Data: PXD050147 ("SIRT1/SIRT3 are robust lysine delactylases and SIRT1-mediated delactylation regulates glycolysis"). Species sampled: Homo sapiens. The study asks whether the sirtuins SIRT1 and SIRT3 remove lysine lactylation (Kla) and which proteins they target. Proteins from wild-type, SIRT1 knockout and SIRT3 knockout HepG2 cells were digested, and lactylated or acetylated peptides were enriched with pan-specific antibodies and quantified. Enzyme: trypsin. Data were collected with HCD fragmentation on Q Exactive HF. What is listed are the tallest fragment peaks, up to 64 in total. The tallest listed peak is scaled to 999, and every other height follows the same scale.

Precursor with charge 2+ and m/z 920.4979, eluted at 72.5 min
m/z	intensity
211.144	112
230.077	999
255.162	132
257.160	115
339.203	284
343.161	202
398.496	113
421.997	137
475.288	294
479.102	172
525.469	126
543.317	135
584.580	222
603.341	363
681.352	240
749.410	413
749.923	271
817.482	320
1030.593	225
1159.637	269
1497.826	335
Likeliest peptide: DNLPLQENVTIQK(+72.02)QK (prob. 90%)
Precursor error: +4.0 ppm; Intensity explained: 79%; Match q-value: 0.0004; Protein: Kinesin-like protein KIF2C (KIF2C, Q99661); Position in protein: 78-92; Taxon: Homo sapiens; Neutral mass: 1838.981 Da; Order not fixed by the main ion series: D1-N2, P4-Q6, N8-V9, T10-I11, K13-K15
Labelled peaks: 230.077 is b2; 749.410 is y12^2+; 603.341 is y4; 1497.826 is y12; 817.482 is y6; 475.288 is y3; 339.203 is internal PLQ; 1159.637 is y9; 681.352 is b6; 1030.593 is y8; 343.161 is b3; 543.317 is internal TIQK(+72.02); 257.160 is y2-H2O; 211.144 is internal LP